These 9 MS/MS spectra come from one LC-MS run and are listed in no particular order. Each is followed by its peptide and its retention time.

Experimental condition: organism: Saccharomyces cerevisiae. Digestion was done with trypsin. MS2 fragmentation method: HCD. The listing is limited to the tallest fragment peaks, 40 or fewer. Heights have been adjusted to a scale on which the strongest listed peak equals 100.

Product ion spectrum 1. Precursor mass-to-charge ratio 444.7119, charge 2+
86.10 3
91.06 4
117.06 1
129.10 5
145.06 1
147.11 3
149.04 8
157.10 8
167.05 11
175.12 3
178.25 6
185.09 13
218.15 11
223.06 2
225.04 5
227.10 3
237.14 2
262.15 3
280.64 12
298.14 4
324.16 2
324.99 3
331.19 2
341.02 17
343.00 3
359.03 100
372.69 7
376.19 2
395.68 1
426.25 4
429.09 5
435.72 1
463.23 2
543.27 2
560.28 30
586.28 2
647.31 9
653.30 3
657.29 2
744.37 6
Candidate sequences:
1. GSPSPSSNR [secure]
Identified fragments: {"117.06": "a2", "145.06": "b2", "175.12": "y1", "280.64": "y5^2", "324.16": "y6^2", "372.69": "y7^2", "376.19": "y3", "463.23": "y4", "560.28": "y5", "647.31": "y6", "744.37": "y7"}
Recorded at 29.9 min

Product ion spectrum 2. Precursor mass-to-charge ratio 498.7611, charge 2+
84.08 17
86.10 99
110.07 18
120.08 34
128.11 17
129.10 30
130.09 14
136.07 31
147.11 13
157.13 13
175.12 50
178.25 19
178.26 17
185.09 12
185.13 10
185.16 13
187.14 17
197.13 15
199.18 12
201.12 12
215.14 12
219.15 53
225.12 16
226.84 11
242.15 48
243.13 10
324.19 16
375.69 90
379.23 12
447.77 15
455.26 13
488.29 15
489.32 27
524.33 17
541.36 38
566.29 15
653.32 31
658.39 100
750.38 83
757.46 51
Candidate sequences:
1. FVPSLYDR [secure]
Identified fragments: {"86.10": "Imm-L/I", "120.08": "Imm-F", "136.07": "Imm-Y", "175.12": "y1", "185.09": "int PS", "197.13": "int VP", "201.12": "int SL", "219.15": "a2", "375.69": "y6^2", "566.29": "y4", "653.32": "y5", "750.38": "y6"}
Recorded at 77.1 min

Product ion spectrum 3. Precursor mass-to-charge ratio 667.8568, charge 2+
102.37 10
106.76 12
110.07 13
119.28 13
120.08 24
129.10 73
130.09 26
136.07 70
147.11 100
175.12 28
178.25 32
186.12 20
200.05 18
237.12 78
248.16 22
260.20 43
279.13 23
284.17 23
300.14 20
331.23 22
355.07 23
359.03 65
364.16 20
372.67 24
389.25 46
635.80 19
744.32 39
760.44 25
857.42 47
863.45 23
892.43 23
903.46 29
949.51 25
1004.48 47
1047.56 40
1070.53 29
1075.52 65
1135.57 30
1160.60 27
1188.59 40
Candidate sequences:
1. ERDTNQIFALK [secure]
Identified fragments: {"120.08": "Imm-F", "129.10": "y1-H2O", "130.09": "y1-NH3", "147.11": "y1", "260.20": "y2", "331.23": "y3", "364.16": "b6-NH3^2", "372.67": "b6^2", "744.32": "b6", "857.42": "b7", "1004.48": "b8", "1075.52": "b9", "1160.60": "a10", "1188.59": "b10"}
Recorded at 74.3 min

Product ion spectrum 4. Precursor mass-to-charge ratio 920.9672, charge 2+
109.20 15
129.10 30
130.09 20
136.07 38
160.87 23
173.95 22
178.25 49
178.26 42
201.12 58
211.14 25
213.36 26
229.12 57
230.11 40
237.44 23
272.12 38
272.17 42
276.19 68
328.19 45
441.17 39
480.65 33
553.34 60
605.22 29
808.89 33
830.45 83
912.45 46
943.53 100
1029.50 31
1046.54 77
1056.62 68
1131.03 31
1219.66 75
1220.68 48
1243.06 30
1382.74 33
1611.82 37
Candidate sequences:
1. QTNDYYILYNPALPR [secure]
Identified fragments: {"136.07": "Imm-Y", "211.14": "int LP", "230.11": "b2", "272.17": "y2", "441.17": "b4-H2O", "553.34": "y5", "605.22": "b5-NH3", "830.45": "y7", "912.45": "prec-NH3^2", "943.53": "y8", "1056.62": "y9", "1382.74": "y11", "1611.82": "y13"}
Recorded at 96.2 min

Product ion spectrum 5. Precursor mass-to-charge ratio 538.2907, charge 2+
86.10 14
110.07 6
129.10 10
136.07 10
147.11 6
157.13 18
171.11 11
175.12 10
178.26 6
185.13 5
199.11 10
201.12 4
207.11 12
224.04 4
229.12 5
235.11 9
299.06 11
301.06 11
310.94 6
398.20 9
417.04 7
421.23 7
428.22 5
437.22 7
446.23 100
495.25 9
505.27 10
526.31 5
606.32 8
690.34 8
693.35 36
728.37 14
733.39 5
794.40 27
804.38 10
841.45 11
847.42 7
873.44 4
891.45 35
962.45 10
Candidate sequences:
1. ALPTSSSSLGR [secure]
Identified fragments: {"86.10": "Imm-L/I", "157.13": "a2", "171.11": "int LG", "175.12": "y1", "185.13": "b2", "199.11": "int PT", "201.12": "int SL", "437.22": "y9-H2O^2", "446.23": "y9^2", "606.32": "y6", "693.35": "y7", "794.40": "y8", "873.44": "y9-H2O", "891.45": "y9"}
Recorded at 59.6 min

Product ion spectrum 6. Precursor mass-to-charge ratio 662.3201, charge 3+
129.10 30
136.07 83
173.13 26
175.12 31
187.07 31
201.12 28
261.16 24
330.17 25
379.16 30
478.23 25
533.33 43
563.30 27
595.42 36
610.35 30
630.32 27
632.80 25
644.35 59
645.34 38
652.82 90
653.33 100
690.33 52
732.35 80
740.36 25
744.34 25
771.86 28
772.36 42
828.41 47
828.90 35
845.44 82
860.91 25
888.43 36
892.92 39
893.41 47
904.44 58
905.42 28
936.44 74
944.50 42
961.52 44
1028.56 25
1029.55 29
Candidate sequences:
1. ISELYDTM[+15.9949]KYDALHNR [secure]
Identified fragments: {"136.07": "Imm-Y", "173.13": "a2", "175.12": "y1", "201.12": "b2", "330.17": "b3", "478.23": "int KYDA", "610.35": "y5", "632.80": "y10^2", "690.33": "y11^2", "771.86": "y12^2", "772.36": "y12^2 isotope", "828.41": "y13^2", "888.43": "y7", "892.92": "y14^2", "904.44": "y15-CH4SO^2", "905.42": "b8-CH4SO", "936.44": "y15^2"}
Recorded at 68.6 min

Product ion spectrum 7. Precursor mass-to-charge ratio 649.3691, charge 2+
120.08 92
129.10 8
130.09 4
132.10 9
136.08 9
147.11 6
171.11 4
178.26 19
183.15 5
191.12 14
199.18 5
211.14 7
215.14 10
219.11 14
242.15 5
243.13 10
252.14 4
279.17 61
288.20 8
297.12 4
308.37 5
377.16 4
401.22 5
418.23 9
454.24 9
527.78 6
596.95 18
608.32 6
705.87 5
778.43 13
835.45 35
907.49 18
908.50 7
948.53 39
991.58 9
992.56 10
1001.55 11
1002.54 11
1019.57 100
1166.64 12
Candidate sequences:
1. KGFQFGLGLAFL [secure]
Identified fragments: {"120.08": "Imm-F", "132.10": "y1", "171.11": "int GL", "191.12": "int AF-CO", "219.11": "int AF", "242.15": "int GLA", "279.17": "y2", "418.23": "b8^2", "608.32": "b5", "778.43": "b7", "835.45": "b8", "948.53": "b9", "991.58": "a10", "1001.55": "b10-H2O", "1002.54": "b10-NH3", "1019.57": "b10", "1166.64": "b11"}
Recorded at 110.6 min

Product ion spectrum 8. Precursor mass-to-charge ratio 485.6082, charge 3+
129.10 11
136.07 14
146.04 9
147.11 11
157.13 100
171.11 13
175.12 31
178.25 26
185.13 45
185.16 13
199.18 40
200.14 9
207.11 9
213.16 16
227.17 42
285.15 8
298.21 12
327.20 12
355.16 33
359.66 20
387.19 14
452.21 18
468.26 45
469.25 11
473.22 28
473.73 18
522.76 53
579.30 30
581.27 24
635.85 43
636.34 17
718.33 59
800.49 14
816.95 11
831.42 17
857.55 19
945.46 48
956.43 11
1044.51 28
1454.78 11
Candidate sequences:
1. AILLVNLHEYNR [secure]
Identified fragments: {"136.07": "Imm-Y", "157.13": "a2", "175.12": "y1", "185.13": "b2", "199.18": "int IL-CO", "213.16": "int LV", "227.17": "int IL", "298.21": "b3", "359.66": "y5^2", "473.22": "y7^2", "522.76": "y8^2", "579.30": "y9^2", "581.27": "y4", "635.85": "y10^2", "718.33": "y5", "831.42": "y6", "945.46": "y7", "1044.51": "y8"}
Recorded at 84.1 min

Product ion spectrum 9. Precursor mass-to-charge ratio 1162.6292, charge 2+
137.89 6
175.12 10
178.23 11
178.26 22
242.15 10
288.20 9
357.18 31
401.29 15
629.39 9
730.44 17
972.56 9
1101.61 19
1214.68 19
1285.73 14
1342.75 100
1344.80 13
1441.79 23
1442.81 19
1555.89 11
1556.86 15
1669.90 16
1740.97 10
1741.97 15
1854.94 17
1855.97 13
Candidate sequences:
1. IQDINANNVGALEELTLDILR [secure]
Identified fragments: {"175.12": "y1", "242.15": "b2", "288.20": "y2", "357.18": "b3", "401.29": "y3", "629.39": "y5", "730.44": "y6", "972.56": "y8", "1101.61": "y9", "1214.68": "y10", "1285.73": "y11", "1342.75": "y12", "1555.89": "y14", "1669.90": "y15", "1740.97": "y16", "1741.97": "y16 isotope"}
Recorded at 112.0 min